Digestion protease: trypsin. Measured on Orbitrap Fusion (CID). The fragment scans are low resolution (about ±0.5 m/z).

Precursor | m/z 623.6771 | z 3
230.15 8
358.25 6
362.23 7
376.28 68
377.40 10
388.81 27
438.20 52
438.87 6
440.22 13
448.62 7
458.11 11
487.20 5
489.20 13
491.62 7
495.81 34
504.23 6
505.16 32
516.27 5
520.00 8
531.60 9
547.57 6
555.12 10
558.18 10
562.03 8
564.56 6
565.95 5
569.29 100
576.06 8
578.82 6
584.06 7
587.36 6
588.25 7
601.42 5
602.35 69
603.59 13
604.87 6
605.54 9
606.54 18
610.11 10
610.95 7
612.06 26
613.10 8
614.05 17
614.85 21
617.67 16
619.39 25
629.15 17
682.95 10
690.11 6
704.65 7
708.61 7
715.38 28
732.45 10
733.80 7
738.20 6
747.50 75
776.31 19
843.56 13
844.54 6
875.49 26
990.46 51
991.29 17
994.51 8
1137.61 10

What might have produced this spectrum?
1. [+229.1629]-EAQAFVDFLNEK[+229.1629], very strong, 99%

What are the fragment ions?
358.25  y1-H2O
376.28  y1
377.40  y1 isotope
388.81  b5^2
438.20  b6^2
440.22  y5^2
495.81  b7^2
505.16  y2
547.57  y7^2
558.18  b3
569.29  b8^2
602.35  y3-NH3
617.67  precursor-H2O^3
619.39  y3
629.15  b4
682.95  b10^2
715.38  y4-NH3
732.45  y4
747.50  b11^2
776.31  b5
875.49  b6
990.46  b7
991.29  b7 isotope
994.51  y6
1137.61  b8

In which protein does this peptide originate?
protein disulfide-isomerase (PAPYR_5846, A0ABQ8UI21), residues 235 to 246.